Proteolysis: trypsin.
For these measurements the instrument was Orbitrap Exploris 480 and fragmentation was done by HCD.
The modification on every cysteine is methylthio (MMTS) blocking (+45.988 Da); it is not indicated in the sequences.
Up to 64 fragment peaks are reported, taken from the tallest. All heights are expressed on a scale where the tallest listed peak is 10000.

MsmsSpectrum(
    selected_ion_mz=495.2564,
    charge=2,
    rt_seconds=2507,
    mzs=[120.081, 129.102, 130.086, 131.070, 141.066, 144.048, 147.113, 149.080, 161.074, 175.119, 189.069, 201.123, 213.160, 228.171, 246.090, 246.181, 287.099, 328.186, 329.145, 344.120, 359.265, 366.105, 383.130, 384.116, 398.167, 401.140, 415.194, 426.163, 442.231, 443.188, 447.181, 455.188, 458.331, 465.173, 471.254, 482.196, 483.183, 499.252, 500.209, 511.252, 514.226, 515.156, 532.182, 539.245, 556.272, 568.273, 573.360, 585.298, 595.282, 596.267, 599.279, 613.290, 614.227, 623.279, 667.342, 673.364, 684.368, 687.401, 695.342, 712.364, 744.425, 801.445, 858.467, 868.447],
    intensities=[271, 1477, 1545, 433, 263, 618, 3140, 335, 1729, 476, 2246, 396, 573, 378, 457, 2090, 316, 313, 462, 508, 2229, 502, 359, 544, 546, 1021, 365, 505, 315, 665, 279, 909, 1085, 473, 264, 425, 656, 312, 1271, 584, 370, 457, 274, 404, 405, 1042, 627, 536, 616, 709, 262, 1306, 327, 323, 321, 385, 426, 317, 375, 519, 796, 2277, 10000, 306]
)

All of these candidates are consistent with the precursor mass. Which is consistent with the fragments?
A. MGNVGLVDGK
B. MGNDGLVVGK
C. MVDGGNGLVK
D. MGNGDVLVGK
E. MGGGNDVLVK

E fits best. Matches among the b and y ions: 5 for A, 5 for B, 4 for C, 5 for D and 12 for E.

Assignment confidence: 99%
What each peak is: 129.102 (y_1-H2O), 130.086 (y_1-NH3), 147.113 (y_1), 161.074 (a_2), 189.069 (b_2), 213.160 (internal-VL), 228.171 (y_2-H2O), 246.090 (b_3), 246.181 (y_2), 287.099 (internal-GND), 328.186 (internal-DVL), 329.145 (internal-NDV), 344.120 (internal-GGND), 359.265 (y_3), 442.231 (internal-NDVL), 458.331 (y_4), 515.156 (b_6-NH3), 532.182 (b_6), 573.360 (y_5), 614.227 (b_7-NH3), 687.401 (y_6), 744.425 (y_7), 801.445 (y_8), 858.467 (y_9)